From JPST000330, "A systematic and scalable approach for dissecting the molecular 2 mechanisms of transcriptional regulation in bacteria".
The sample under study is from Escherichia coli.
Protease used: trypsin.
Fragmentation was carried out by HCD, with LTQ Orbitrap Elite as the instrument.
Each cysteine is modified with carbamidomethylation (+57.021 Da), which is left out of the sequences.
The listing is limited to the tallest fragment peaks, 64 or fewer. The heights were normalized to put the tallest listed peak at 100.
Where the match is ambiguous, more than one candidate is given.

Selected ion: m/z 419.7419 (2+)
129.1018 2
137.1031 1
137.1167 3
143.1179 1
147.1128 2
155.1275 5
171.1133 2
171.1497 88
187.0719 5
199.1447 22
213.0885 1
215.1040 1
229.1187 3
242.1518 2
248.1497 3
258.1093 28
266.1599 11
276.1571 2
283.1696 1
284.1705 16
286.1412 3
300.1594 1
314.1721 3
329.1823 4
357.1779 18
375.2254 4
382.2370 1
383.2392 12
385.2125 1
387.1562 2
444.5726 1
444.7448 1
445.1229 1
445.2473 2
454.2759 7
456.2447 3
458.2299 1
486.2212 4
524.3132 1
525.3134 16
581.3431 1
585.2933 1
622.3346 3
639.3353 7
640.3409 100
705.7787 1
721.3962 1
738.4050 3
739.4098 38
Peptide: VVDAAVEK[Label:13C(6)15N(2)]
Chance of being right: 0.99
Alternatives: n/a
Intensity explained: 89%
Observed mass: 837.469 Da
Stretches of unproven order: none
Fragment ions:
129.1018 2 n/a
137.1031 1 n/a
137.1167 3 y(1)-H2O
143.1179 1 AV-CO internal
147.1128 2 n/a
155.1275 5 y(1)
171.1133 2 AV internal
171.1497 88 a(2)
187.0719 5 DA internal
199.1447 22 b(2)
213.0885 1 n/a
215.1040 1 VD internal
229.1187 3 VE internal
242.1518 2 AAV internal
248.1497 3 n/a
258.1093 28 DAA internal
266.1599 11 y(2)-H2O
276.1571 2 n/a
283.1696 1 n/a
284.1705 16 y(2)
286.1412 3 VDA internal
300.1594 1 AVE internal
314.1721 3 b(3)
329.1823 4 n/a
357.1779 18 VDAA internal
375.2254 4 n/a
382.2370 1 n/a
383.2392 12 y(3)
385.2125 1 b(4)
387.1562 2 n/a
444.5726 1 n/a
444.7448 1 n/a
445.1229 1 n/a
445.2473 2 n/a
454.2759 7 y(4)
456.2447 3 b(5)
458.2299 1 n/a
486.2212 4 n/a
524.3132 1 n/a
525.3134 16 y(5)
581.3431 1 n/a
585.2933 1 n/a
622.3346 3 y(6)-H2O
639.3353 7 n/a
640.3409 100 y(6)
705.7787 1 n/a
721.3962 1 y(7)-H2O
738.4050 3 n/a
739.4098 38 y(7)